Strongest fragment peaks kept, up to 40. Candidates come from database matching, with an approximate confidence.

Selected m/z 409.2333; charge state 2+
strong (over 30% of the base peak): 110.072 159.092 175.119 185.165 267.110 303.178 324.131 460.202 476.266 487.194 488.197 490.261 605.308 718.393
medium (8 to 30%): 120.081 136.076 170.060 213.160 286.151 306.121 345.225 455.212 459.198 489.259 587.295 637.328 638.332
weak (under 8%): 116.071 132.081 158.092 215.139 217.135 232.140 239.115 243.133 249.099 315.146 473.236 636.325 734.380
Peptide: VLEMLGR
Reliability: very strong, 99%
Mass error: -0.9 ppm; Explained intensity: 31%; Bond coverage: 6 of 6; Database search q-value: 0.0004; Order not shown by the fragments: none
Assignments: 605.308 y5, 185.165 a2, 175.119 y1, 718.393 y6, 476.266 y4, 213.160 b2, 587.295 y5-18, 345.225 y3, 158.092 y1-17, 232.140 y2

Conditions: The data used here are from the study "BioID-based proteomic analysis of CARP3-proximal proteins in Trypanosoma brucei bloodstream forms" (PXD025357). organism=Trypanosoma brucei. Sample details: material: cells; time: bloodstream form. Enzyme: trypsin. Data were collected on Q Exactive. Where isotope peaks gave a fragment's charge, it was converted to its singly charged m/z.